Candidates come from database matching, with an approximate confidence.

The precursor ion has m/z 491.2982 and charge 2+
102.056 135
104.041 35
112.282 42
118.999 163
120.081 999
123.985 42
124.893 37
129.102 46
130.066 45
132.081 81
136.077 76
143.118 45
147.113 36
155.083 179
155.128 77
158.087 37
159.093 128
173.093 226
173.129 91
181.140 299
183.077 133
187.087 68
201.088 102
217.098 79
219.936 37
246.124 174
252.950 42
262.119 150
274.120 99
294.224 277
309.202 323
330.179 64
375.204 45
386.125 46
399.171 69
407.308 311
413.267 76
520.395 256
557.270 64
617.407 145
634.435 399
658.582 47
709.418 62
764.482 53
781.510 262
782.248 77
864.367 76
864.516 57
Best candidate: EAFNLLLR[Label:13C(6)]
ID confidence: 0.99
Modified residues: a heavy SILAC label on R8
Molecular formula: C39[13C]6H74N12O12
Share of listed intensity explained: 60%
Bond coverage: 6 of 7
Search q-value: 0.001
Order not fixed by the main ion series: E1-A2
Peak assignments:
102.056 135 a(1)+
104.041 35 n/a
112.282 42 n/a
118.999 163 n/a
120.081 999 F immonium
123.985 42 n/a
124.893 37 n/a
129.102 46 n/a
130.066 45 n/a
132.081 81 n/a
136.077 76 n/a
143.118 45 n/a
147.113 36 n/a
155.083 179 n/a
155.128 77 n/a
158.087 37 n/a
159.093 128 n/a
173.093 226 a(2)+
173.129 91 n/a
181.140 299 y(1)+
183.077 133 b(2)-H2O+
187.087 68 n/a
201.088 102 b(2)+
217.098 79 n/a
219.936 37 n/a
246.124 174 n/a
252.950 42 n/a
262.119 150 int FN
274.120 99 n/a
294.224 277 y(2)+
309.202 323 n/a
330.179 64 n/a
375.204 45 int FNL
386.125 46 n/a
399.171 69 n/a
407.308 311 y(3)+
413.267 76 n/a
520.395 256 y(4)+
557.270 64 b(5)-H2O+
617.407 145 y(5)-NH3+
634.435 399 y(5)+
658.582 47 n/a
709.418 62 n/a
764.482 53 y(6)-NH3+
781.510 262 y(6)+
782.248 77 n/a
864.367 76 n/a
864.516 57 n/a

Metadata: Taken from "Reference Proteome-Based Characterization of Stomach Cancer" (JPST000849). In terms of species, the sample is from Homo sapiens. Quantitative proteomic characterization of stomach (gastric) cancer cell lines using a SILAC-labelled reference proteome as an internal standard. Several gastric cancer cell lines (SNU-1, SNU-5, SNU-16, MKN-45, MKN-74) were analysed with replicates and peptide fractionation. Sample details: strain: SNU-16; material: cells; health: stomach cancer; fraction: fraction 6. Proteins were subjected to digestion with trypsin. The peptide ions were fragmented by HCD; the mass spectrometer was Q Exactive.